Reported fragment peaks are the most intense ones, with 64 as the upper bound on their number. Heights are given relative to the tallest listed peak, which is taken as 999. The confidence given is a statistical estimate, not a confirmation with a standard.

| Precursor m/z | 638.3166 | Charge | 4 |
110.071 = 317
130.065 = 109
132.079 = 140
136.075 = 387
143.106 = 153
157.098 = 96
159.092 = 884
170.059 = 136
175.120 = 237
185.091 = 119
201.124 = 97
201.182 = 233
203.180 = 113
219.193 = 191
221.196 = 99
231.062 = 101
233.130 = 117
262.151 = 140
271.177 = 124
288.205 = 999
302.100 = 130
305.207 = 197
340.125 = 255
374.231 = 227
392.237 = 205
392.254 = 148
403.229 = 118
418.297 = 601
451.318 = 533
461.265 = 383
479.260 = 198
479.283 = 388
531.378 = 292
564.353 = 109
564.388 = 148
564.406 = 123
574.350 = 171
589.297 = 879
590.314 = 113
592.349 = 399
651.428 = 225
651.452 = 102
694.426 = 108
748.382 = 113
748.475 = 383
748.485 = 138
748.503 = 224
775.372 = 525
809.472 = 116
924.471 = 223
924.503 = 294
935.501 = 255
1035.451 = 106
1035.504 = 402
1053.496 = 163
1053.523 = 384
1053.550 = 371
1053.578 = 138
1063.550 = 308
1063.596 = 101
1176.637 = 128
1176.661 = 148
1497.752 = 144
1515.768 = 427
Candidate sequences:
  [iTRAQ8plex]-SSILDDQLHSDPYWGEDLR	99%
Mods: an iTRAQ 8-plex tag on the N-terminus; Calculated monoisotopic mass: 2549.2341 Da; Intensity explained: 52%; Bonds covered: 12 of 18; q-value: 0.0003; Taxon: Felis catus; Residues whose order the peaks leave open: L4-D6, H9-D11, P12-Y13, G15-E16
Fragment ions: 110.071 is immonium H | 136.075 is immonium Y | 159.092 is immonium W | 175.120 is y1 | 201.124 is SI internal | 231.062 is DD internal | 271.177 is y2-NH3 | 288.205 is y2 | 302.100 is GED internal | 340.125 is HSD internal | 392.237 is b1 | 403.229 is y3 | 461.265 is b2-H2O | 479.283 is b2 | 574.350 is b3-H2O | 589.297 is y5 | 592.349 is b3 | 775.372 is y6 | 935.501 is b6 | 1035.504 is y8 | 1063.550 is b7 | 1176.637 is b8 | 1497.752 is b11-H2O | 1515.768 is b11

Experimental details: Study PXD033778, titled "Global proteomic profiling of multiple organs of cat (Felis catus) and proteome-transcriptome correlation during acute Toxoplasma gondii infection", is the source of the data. The sample analysed here came from Felis catus. Sample details: time: 7 days post-infection. The peptides result from digestion with trypsin. Recorded on TripleTOF 5600.